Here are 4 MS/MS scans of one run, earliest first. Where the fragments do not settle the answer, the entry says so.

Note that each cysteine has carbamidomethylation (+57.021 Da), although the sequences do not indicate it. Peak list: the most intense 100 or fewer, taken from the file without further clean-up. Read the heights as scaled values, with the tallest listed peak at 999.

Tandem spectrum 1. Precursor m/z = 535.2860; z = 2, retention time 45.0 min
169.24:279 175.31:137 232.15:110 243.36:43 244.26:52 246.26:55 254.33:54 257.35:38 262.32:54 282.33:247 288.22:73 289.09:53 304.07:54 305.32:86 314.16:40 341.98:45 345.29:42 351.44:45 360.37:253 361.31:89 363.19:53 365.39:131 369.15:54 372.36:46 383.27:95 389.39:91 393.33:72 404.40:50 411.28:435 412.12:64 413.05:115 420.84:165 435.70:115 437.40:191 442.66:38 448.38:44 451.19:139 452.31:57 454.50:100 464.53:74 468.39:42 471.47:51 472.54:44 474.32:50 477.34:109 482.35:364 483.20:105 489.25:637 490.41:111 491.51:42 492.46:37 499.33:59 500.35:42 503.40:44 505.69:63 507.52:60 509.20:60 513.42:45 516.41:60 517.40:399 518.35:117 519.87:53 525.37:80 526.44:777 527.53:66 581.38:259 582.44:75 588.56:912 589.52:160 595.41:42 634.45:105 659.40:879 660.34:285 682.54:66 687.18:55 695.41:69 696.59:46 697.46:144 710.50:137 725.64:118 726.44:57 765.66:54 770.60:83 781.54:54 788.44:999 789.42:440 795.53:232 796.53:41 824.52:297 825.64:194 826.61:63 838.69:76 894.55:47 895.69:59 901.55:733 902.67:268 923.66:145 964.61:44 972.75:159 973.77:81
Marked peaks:
y_1 +R: 175.31
y_2 +G: 232.15
y_3 +Q: 360.37
y_4 +E: 489.25
y_5 +V: 588.56
y_6 +A: 659.40
y_7 +E: 788.44
y_8 +I: 901.55
b_2 +PA: 169.24
b_3 +I: 282.33
b_4 +E: 411.28
b_5 +A: 482.35
b_6 +V: 581.38
b_7 +E: 710.50
b_4-H2O: 393.33
a_3: 254.33
a_4: 383.27
prec-H2O²⁺: 526.44
y_3+i: 361.31
b_4+i: 412.12
b_5+i: 483.20
y_4+i: 490.41
b_6+i: 582.44
y_5+i: 589.52
y_6+i: 660.34
y_7+i: 789.42
y_8+i: 902.67
Sequence: PAIEAVEQGR, 99%
Chemical formula: C45H76N14O16
Precursor mass error: +1.0 ppm
Cleavages seen: 8 of 9
Order not fixed by the main ion series: P1-A2

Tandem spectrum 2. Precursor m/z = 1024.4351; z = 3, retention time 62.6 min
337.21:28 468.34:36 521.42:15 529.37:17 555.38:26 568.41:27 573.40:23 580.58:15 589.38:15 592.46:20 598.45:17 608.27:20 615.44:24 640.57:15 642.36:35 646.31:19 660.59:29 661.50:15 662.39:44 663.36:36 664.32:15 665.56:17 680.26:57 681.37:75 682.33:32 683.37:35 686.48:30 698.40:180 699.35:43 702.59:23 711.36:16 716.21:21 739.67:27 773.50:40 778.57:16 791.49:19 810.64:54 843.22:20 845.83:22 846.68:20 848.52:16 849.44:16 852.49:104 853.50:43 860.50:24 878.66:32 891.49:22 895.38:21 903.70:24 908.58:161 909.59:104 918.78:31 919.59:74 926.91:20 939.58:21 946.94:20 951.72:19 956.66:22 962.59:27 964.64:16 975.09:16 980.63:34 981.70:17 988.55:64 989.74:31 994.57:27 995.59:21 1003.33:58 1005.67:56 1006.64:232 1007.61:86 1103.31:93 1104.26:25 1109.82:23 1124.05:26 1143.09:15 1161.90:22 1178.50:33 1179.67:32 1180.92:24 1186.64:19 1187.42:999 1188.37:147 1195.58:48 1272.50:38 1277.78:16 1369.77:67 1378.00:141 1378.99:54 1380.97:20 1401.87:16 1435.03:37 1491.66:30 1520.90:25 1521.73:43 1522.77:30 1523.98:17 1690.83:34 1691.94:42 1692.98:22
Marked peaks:
y_7: 852.49
y_14: 1691.94
y_16²⁺ +AD: 939.58
y_19²⁺ +PCA: 1103.31
y_21²⁺ +PA: 1187.42
y_25²⁺: 1378.00
b_7: 698.40
b_15²⁺: 739.67
b_6-NH3: 568.41
b_7-NH3: 681.37
b_7-NH3+i: 682.33
b_7+i: 699.35
y_7+i: 853.50
y_14+i: 1692.98
Sequence: TTNPNGIPAPCAADPYHDPN[Deamidated]DPDFCEGK, 75%

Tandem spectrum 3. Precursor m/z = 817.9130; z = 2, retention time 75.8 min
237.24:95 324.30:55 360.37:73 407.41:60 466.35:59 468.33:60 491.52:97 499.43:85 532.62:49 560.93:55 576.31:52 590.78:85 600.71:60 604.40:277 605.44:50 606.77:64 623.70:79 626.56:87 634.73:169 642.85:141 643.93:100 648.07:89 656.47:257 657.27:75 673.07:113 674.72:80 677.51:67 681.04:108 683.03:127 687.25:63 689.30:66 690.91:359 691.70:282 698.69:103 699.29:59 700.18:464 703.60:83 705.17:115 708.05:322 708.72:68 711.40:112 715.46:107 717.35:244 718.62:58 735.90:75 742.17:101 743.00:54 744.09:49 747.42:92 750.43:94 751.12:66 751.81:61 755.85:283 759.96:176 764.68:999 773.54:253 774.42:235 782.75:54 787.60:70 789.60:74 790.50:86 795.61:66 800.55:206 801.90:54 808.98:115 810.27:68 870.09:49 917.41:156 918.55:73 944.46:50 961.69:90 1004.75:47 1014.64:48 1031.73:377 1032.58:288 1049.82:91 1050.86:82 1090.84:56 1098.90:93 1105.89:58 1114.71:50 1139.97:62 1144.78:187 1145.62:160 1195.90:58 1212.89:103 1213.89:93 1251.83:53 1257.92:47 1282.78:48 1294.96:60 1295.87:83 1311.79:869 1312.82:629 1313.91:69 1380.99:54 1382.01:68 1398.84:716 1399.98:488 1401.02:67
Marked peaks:
y_2 +FA: 237.24
y_3 +S: 324.30
y_7: 789.60
y_8 +Q: 917.41
y_9 +N: 1031.73
y_10 +I: 1144.78
y_11 +L: 1257.92
b_4: 491.52
b_5 +I: 604.40
b_6 +N: 718.62
b_8 +QD: 961.69
b_10 +HN: 1212.89
b_11 +V: 1311.79
b_12 +S: 1398.84
b_12²⁺: 700.18
b_13²⁺ +F: 773.54
y_9-NH3: 1014.64
b_3-H2O: 360.37
b_8-NH3: 944.46
y_6-H2O or b_11²⁺: 656.47
prec-H2O²⁺: 808.98
b_5+i: 605.44
y_8+i: 918.55
y_9+i: 1032.58
y_10+i: 1145.62
b_10+i: 1213.89
b_11+i: 1312.82
b_12+i: 1399.98
Sequence: LTYLINQDHNVSFA, 99%
Chemical formula: C74H111N19O23
Precursor mass error: +0.9 ppm
Cleavages seen: 10 of 13
Peptide ends: one end was not made by the enzyme
Order not fixed by the main ion series: L1-Y3, H9-N10

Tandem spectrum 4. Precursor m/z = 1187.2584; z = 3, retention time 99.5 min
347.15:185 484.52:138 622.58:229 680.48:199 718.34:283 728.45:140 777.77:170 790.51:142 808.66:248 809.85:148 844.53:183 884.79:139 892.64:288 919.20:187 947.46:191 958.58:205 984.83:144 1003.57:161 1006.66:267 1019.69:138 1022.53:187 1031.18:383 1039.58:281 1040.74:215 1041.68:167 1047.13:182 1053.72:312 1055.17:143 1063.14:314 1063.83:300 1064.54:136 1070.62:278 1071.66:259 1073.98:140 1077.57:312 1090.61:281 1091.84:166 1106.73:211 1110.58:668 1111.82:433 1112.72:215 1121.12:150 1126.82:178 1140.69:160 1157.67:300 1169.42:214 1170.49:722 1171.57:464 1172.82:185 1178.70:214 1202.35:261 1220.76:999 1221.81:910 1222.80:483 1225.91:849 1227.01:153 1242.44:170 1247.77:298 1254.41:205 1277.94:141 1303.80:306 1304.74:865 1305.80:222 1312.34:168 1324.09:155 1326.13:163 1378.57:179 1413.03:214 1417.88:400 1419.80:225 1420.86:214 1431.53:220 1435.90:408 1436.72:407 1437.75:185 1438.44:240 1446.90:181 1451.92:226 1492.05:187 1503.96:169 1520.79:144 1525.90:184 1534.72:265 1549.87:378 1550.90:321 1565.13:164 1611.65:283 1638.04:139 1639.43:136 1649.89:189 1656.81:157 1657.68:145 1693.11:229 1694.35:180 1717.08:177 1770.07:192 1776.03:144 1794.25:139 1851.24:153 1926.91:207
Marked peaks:
y_5: 622.58
y_7 +SV: 808.66
y_10 +PWE: 1220.76
y_12 +NT: 1435.90
y_18²⁺: 1019.69
y_19²⁺ +A: 1055.17
y_22²⁺ +PED: 1225.91
b_5: 484.52
b_9: 892.64
b_10 +F: 1039.58
b_11 +A: 1110.58
b_14 +PED: 1451.92
b_17 +ALG: 1693.11
b_20²⁺ +GN[Deamidated]F: 1006.66
b_21²⁺ +L: 1063.14
b_23²⁺ +NT: 1170.49
b_25²⁺ +PW: 1312.34
y_7-H2O: 790.51
y_9-NH3: 1106.73
y_26-H2O²⁺ or y_12-H2O: 1417.88
y_7+i: 809.85
b_10+i: 1040.74
y_10+i: 1221.81
y_12+i: 1436.72
Sequence: VDGVLHSIAFAPEDALGGN[Deamidated]FLNTPWESVQTAFR, 55% / VDGVLHSIAFAPEDALGGNFLN[Deamidated]TPWESVQTAFR, 20%
The doubt is over which residue is modified.

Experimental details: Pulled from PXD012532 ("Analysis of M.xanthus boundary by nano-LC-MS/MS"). Organism: Myxococcus xanthus DK 1622. Colony cells at interaction zone scraped from CTT agar, sonicated in PBS, reduced/alkylated, filter desalted, trypsin in-solution digest, ZipTip C18; nano-LC C18 (Reprosil) 120 min gradient, LTQ Orbitrap Velos Pro, DDA top10 CID. Sample details: strain: DK1622; material: colony cells from interaction zone; medium: CTT agar (1.5%); pairing: wild type with wild type (non-boundary); genotype: wild type. The sample was digested using trypsin. MS/MS on LTQ Orbitrap Velos, fragmentation by CID. Expect fragment mass errors of up to 0.5 m/z.